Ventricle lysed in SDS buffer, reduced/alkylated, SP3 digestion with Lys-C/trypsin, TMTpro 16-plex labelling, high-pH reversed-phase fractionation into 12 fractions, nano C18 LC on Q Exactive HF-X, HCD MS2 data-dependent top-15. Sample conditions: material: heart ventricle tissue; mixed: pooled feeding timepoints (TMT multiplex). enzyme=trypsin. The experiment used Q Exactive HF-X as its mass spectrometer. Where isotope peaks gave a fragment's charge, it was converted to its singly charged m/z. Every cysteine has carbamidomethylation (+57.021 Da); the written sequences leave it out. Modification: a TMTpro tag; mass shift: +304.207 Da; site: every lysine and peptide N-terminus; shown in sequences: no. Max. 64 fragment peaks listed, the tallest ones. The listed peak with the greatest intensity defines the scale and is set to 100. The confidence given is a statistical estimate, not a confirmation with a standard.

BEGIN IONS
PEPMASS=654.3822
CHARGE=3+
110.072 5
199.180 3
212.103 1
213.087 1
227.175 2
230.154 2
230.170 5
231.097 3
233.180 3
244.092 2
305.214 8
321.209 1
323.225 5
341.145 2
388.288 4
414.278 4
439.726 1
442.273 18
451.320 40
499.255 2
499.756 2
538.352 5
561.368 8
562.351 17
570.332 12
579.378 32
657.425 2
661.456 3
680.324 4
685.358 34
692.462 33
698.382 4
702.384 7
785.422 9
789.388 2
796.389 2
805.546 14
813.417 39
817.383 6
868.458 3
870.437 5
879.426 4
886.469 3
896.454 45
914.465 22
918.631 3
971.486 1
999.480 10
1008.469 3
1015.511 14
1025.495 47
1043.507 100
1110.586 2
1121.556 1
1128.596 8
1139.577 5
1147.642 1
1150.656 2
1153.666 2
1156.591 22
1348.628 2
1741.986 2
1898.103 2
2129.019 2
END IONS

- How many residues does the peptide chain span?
  The peptide is 11 residues long.

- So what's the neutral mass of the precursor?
  Neutral mass: 1960.125 Da; formula: (m/z − 1.00728) × 3.

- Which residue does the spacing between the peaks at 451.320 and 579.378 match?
  gap=128.058; residue=glutamine (Q); residue mass=128.059

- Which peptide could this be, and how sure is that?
  HQDQTEIILQK
Estimated confidence: confident, 99%
Other possibilities: none close

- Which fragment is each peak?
  451.320 is y1; 579.378 is y2; 692.462 is y3; 805.546 is y4; 918.631 is y5; 442.273 is b1; 570.332 is b2; 685.358 is b3; 813.417 is b4; 914.465 is b5; 1043.507 is b6; 1156.591 is b7; 561.368 is y2-H2O; 562.351 is y2-NH3; 796.389 is b4-NH3; 896.454 is b5-H2O; 1025.495 is b6-H2O; 414.278 is a1; 785.422 is a4; 886.469 is a5; 1015.511 is a6; 1128.596 is a7; 199.180 is internal II-CO; 213.087 is internal TE-H2O; 227.175 is internal II; 231.097 is internal TE; 244.092 is internal QD; 110.072 is immonium H; 305.214 is cleaved tag